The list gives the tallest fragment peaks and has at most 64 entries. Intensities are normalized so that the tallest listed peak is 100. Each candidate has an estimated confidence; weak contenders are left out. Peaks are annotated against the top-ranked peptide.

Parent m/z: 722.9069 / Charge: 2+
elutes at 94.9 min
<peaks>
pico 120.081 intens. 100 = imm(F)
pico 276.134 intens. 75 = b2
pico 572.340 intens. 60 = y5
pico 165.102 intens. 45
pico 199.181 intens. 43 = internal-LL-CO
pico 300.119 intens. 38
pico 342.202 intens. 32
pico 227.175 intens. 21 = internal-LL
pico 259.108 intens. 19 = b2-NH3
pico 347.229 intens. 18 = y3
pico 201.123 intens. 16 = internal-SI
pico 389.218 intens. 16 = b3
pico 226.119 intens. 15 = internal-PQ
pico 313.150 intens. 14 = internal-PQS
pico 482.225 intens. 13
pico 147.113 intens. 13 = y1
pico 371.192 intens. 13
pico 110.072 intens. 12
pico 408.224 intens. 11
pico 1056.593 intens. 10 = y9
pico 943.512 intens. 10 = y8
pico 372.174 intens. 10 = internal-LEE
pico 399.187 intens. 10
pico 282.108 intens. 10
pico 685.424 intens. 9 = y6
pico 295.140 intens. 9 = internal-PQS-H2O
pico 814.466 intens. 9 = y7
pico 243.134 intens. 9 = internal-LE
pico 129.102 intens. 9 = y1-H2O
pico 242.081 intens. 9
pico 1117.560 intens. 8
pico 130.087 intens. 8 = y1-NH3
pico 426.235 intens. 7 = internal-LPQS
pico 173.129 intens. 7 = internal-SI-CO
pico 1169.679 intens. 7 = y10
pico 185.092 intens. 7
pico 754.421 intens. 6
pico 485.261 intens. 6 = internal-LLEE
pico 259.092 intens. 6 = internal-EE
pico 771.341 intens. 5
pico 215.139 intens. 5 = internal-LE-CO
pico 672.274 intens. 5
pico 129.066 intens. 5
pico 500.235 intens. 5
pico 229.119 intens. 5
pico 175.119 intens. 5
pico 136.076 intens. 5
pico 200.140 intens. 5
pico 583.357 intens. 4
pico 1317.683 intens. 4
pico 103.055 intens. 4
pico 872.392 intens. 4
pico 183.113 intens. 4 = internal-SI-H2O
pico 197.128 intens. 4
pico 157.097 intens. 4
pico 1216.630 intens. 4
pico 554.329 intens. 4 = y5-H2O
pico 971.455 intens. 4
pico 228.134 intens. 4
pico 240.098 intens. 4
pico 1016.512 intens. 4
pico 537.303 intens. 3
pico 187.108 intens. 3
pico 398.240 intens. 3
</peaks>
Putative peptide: FQLLEELPQSIK - confident, 99%
Molecular formula: C67H109N15O20
Calculated monoisotopic mass: 1443.7973 Da
Error: +1.3 ppm
Explained intensity: 64%
Order not fixed by the main ion series: F1-Q2, P8-Q9, S10-I11

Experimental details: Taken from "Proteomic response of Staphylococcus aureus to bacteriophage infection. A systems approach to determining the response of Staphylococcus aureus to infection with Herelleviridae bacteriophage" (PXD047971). Sample organism: Staphylococcus aureus. The sample: strain: SA191REV (sequence type 239); material: cells; medium: LB. Enzyme: trypsin. The instrument used was Q Exactive HF.